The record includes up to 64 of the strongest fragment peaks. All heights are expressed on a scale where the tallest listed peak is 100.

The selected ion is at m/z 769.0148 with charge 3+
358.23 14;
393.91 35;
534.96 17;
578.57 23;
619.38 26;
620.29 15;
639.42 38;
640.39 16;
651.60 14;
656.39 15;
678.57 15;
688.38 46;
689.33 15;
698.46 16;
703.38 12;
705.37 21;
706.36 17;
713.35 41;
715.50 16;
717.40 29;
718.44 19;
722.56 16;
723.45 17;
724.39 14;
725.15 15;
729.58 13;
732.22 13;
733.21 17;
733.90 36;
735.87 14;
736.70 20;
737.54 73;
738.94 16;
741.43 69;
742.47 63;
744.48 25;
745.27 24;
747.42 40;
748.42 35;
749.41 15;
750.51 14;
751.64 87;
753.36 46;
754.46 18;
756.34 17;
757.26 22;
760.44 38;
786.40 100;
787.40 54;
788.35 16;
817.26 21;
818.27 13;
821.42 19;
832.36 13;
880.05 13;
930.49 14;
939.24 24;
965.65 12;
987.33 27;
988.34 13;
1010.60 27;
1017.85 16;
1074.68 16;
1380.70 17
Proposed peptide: (+229.16)-QPAIM(+15.99)PGQSYGLEDGSC(+57.02)SY
Confidence: more likely than not
Not ruled out: (+229.16)-QPAIMP(+15.99)GQSYGLEDGSC(+57.02)SY (less likely)
Taxon: Mus musculus
Observed mass: 2304.023 Da
Fragment annotation (top candidate):
m/z 786.40: b_5
m/z 787.40: b_5 isotope
m/z 688.38: b_11^2
m/z 639.42: b_4
m/z 393.91: b_5^2
m/z 987.33: y_9
m/z 939.24: b_16^2
m/z 578.57: b_9^2
m/z 817.26: y_7
m/z 640.39: b_4 isotope
m/z 735.87: b_12-H2O^2
m/z 358.23: b_1
m/z 818.27: y_7 isotope
m/z 988.34: y_9 isotope

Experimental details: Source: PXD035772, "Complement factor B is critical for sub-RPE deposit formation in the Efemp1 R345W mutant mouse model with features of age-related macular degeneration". Source organism: Mus musculus. Whole eyes minus lens; reduction, alkylation, ethanol-chloroform precipitation, trypsin digestion, TMT11 labelling, pooled, high-pH reversed-phase fractionation into 12 fractions, SPS-MS3 on Orbitrap Fusion Lumos. The peptides result from digestion with trypsin. The instrument in this experiment was Orbitrap Fusion Lumos; ions were fragmented by CID. Expect fragment mass errors of up to 0.5 m/z.